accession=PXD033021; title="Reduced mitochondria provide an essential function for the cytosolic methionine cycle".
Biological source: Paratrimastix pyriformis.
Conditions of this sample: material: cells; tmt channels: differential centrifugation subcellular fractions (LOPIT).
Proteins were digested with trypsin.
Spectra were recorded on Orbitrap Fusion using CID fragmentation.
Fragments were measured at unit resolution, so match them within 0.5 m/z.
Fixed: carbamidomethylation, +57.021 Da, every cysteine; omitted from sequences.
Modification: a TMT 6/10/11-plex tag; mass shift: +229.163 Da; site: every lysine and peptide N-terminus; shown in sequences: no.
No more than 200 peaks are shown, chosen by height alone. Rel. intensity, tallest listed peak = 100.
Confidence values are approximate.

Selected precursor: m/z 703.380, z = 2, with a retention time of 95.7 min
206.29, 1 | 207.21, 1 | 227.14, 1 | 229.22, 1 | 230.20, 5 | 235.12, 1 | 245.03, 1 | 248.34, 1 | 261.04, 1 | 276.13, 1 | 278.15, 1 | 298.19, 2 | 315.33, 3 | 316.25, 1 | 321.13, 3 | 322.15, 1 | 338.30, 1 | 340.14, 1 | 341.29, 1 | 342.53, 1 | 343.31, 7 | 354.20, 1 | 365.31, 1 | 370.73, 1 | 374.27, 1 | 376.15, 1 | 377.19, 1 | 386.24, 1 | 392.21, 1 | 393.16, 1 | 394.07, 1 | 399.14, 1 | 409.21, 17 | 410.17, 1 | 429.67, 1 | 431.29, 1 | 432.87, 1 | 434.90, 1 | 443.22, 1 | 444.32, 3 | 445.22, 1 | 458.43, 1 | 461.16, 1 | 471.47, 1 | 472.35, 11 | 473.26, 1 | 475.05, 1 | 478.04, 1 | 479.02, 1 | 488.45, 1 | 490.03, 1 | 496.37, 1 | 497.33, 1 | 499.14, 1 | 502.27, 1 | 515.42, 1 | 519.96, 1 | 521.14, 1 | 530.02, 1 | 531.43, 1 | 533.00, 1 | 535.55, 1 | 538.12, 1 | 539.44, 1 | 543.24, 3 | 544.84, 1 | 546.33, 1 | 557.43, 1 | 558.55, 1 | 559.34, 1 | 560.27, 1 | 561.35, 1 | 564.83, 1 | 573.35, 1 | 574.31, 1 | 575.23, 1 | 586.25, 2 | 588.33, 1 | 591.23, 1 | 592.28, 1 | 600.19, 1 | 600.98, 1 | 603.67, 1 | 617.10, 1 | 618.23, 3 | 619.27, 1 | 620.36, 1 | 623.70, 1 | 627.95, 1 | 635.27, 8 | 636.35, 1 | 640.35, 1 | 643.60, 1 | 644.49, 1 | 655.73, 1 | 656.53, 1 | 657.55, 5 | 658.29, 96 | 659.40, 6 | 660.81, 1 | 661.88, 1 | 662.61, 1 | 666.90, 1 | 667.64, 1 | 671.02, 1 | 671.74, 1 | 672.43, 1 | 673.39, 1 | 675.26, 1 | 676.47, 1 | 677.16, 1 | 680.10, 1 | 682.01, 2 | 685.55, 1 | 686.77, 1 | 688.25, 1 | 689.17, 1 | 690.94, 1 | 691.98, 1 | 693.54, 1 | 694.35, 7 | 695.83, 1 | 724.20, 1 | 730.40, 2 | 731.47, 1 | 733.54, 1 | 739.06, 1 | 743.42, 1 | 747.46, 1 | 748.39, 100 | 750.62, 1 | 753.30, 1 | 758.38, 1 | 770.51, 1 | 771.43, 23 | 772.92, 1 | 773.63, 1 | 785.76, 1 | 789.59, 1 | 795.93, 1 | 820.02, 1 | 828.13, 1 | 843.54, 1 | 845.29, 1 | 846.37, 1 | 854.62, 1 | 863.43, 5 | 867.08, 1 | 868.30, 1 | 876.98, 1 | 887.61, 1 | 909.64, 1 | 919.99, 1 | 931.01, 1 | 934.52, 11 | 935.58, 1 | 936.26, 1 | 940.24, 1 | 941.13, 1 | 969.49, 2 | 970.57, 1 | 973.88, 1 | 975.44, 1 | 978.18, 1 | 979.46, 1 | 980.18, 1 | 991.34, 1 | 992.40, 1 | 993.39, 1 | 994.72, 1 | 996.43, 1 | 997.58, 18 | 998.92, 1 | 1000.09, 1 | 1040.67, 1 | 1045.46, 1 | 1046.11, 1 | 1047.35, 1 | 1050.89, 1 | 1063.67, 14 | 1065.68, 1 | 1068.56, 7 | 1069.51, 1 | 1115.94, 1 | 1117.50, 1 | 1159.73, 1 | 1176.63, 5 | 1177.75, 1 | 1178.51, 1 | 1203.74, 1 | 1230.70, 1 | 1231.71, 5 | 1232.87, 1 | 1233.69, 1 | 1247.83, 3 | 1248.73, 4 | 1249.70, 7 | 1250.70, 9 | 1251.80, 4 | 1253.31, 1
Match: LEADLPEAYR
ID confidence: 0.99
Chemical formula: C60[13C]4H101N14[15N]O20 | Calculated monoisotopic mass: 1404.7452 Da | Cleavages seen: 8 of 9 | Organism: Paratrimastix pyriformis | Observed mass: 1404.745 Da
Identified fragments: 748.39 is y6; 658.29 is b4; 771.43 is b5; 997.58 is b7; 409.21 is y3; 1063.67 is y9; 472.35 is b2; 934.52 is y8; 635.27 is y5; 1068.56 is b8; 694.35 is precursor-H2O++; 343.31 is b1; 659.40 is b4 iso1; 863.43 is y7; 1231.71 is b9; 543.24 is b3; 444.32 is a2; 618.23 is y5-NH3; 315.33 is a1; 321.13 is y2-NH3; 730.40 is y6-H2O; 1069.51 is b8 iso1; 731.47 is y6-H2O iso1; 1232.87 is b9 iso1; 410.17 is y3 iso1; 473.26 is b2 iso1; 935.58 is y8 iso1; 636.35 is y5 iso1; 619.27 is y5-NH3 iso1